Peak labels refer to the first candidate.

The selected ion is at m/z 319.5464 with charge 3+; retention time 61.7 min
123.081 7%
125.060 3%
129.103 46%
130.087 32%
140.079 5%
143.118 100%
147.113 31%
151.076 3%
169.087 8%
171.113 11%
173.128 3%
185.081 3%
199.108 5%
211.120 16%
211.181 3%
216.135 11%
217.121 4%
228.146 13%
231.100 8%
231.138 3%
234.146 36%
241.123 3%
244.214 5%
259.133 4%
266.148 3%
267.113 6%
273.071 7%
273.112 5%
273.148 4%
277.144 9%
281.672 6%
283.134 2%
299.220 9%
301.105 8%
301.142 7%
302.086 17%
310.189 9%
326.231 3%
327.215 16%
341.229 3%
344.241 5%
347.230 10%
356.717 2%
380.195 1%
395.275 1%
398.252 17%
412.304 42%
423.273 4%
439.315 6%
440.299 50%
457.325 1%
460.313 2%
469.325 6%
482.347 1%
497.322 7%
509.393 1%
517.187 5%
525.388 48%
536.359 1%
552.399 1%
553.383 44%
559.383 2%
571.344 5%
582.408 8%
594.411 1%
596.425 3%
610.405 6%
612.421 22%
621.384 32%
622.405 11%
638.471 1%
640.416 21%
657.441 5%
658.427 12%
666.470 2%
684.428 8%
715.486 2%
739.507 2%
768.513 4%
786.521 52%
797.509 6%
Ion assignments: y(1) +K 147.113, y(2) +S 234.146, y(3) +L 347.230, y(4) +I 460.313, y(5) +V 559.383, y(6) +R 715.486, y(7) +A 786.521, b(2) +GL 171.113, b(4) +AR 398.252, b(5) +V 497.322, b(6) +I 610.405, y(1)-H2O 129.103, y(1)-NH3 130.087, y(2)-H2O 216.135, y(2)-NH3 217.121, y(7)-H2O 768.513, a(2) 143.118, a(5) 469.325, a(6) 582.408, internal ARV 327.215, internal LAR 341.229, internal LARV 440.299, internal RVIL 482.347
Interpretation: GLARVILSK - 99%
Modifications: none | Elemental formula: C43H81N13O11 | Theoretical neutral mass: 955.6179 Da | Error: -0.5 ppm | Intensity explained: 49% | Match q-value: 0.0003 | Source protein: Rapamycin-insensitive companion of mTOR (RICTOR, Q6R327) | Species: Homo sapiens | Measured neutral mass: 955.617 Da

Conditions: Sampled organism(s): Homo sapiens. Sample conditions: material: lung tumor tissue; clinical group: non-small cell lung carcinoma; extract: MHC class I immunoprecipitation (W6/32), eluted peptides. These peptides were analyzed without prior protease digestion. Instrument of acquisition: orbitrap.